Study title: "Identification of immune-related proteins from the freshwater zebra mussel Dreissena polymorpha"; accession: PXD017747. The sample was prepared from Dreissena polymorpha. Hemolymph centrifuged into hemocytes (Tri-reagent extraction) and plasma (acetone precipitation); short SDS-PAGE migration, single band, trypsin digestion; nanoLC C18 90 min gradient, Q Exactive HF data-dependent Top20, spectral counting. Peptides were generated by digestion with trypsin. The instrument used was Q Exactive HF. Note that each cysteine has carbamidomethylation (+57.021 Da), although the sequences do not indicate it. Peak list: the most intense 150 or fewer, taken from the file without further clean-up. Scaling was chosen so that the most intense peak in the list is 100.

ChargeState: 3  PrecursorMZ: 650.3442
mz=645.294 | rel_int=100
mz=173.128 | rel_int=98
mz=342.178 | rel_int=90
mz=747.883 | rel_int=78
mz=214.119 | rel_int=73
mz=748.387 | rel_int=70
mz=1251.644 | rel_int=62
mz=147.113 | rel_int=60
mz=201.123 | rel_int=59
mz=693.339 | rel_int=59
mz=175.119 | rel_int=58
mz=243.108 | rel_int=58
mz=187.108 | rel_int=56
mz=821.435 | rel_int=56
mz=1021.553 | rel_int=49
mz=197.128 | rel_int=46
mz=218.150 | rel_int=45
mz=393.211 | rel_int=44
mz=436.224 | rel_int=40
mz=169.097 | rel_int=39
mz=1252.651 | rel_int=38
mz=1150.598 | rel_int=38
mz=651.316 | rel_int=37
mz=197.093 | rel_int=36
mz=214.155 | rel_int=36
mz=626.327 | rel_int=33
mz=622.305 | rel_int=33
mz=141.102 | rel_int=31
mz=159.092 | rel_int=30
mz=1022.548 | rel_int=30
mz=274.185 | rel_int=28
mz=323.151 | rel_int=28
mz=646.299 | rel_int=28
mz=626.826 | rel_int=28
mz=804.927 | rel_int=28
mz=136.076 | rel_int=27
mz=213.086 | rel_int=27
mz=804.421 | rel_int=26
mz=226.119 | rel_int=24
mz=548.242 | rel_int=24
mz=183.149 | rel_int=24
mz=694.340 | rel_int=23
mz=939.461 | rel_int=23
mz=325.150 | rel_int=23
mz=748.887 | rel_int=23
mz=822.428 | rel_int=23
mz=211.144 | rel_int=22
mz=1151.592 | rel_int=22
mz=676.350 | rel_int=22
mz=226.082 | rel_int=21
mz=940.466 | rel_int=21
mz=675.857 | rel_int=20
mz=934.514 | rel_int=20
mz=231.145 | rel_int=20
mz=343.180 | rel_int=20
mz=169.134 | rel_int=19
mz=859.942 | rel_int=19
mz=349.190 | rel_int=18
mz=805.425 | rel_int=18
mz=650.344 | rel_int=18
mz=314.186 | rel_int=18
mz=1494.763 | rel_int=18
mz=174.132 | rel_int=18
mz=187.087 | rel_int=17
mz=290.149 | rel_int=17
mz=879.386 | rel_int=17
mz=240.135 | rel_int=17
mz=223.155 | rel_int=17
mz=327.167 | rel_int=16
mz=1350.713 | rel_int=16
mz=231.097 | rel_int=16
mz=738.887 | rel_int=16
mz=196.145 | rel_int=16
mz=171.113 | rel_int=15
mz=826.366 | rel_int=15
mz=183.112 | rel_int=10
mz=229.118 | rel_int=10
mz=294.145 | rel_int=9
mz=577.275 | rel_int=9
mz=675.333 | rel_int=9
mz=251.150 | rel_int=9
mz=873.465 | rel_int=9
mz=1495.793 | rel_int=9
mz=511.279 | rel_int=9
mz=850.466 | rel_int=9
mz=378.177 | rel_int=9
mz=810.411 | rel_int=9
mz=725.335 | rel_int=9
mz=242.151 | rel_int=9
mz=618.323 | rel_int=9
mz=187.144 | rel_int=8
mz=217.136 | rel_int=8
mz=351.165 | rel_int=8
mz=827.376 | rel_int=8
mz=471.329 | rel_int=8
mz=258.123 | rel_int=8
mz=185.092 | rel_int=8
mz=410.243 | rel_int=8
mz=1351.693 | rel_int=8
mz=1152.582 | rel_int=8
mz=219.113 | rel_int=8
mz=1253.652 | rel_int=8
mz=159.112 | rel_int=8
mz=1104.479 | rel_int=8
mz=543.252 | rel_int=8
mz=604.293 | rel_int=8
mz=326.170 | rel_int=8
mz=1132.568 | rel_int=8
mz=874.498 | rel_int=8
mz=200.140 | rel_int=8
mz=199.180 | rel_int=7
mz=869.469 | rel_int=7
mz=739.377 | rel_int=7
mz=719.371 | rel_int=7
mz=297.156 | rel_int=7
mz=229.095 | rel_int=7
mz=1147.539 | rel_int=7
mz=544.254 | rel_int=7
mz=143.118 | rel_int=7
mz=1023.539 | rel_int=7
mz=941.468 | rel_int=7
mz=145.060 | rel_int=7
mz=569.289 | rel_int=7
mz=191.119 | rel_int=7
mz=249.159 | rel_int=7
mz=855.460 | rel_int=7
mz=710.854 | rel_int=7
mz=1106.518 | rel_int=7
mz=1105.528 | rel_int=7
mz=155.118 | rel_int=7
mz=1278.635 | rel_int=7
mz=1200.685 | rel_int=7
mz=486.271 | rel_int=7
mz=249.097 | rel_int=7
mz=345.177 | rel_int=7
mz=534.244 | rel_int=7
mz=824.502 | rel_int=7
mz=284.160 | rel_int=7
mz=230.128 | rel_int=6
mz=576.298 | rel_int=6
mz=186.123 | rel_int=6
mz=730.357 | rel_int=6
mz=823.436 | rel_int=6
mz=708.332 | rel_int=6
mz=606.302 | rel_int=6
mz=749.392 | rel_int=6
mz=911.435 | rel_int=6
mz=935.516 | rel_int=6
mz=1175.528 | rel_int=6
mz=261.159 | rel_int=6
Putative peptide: VNQIGSVTESIKAWSMAK, confident, 99%
PTMs: none; Molecular formula: C85H141N23O27S; Precursor error: +1.0 ppm; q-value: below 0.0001; From protein: Enolase (DPMN_159151, A0A9D4IQG2); Position in protein: 345-362; Organism: Dreissena polymorpha; Observed mass: 1948.011 Da; Order not shown by the fragments: V1-N2
Annotated peaks:
  143.12 IG-CO internal
  145.06 GS internal
  147.11 y_1
  159.09 W immonium
  159.11 SV-CO internal
  169.10 SV-H2O internal
  171.11 IG internal
  186.12 a_2
  187.11 SV internal
  197.09 b_2-NH3
  200.14 y_2-H2O
  201.12 y_2-NH3
  213.09 TE-H2O internal
  214.12 b_2
  214.16 QI-CO internal
  218.15 y_2
  230.13 AW-CO internal
  231.10 TE internal
  242.15 QI internal
  243.11 NQ internal
  258.12 AW internal
  314.19 a_3
  325.15 b_3-NH3
  342.18 b_3
  343.18 b_3 iso1
  345.18 GSVT internal
  349.19 y_3
  436.22 y_4
  511.28 y_9^2
  604.29 y_5-H2O
  622.31 y_5
  626.33 y_11^2
  626.83 y_11^2 iso1
  650.34 precursor^3
  675.33 y_6-H2O
  675.86 y_12^2
  693.34 y_6
  694.34 y_6 iso1
  710.85 y_13-NH3^2
  719.37 y_13^2
  738.89 y_14-H2O^2
  739.38 y_14-NH3^2
  747.88 y_14^2
  748.39 y_14^2 iso1
  748.89 y_14^2 iso2
  749.39 y_14^2 iso3
  804.42 y_15^2
  804.93 y_15^2 iso1
  805.43 y_15^2 iso2
  821.44 y_7
  859.94 y_16-NH3^2
  934.51 y_8
  935.52 y_8 iso1
  1021.55 y_9
  1022.55 y_9 iso1
  1132.57 y_10-H2O
  1150.60 y_10
  1151.59 y_10 iso1
  1251.64 y_11
  1252.65 y_11 iso1
  1253.65 y_11 iso2
  1350.71 y_12
  1494.76 y_14
  1495.79 b_14-H2O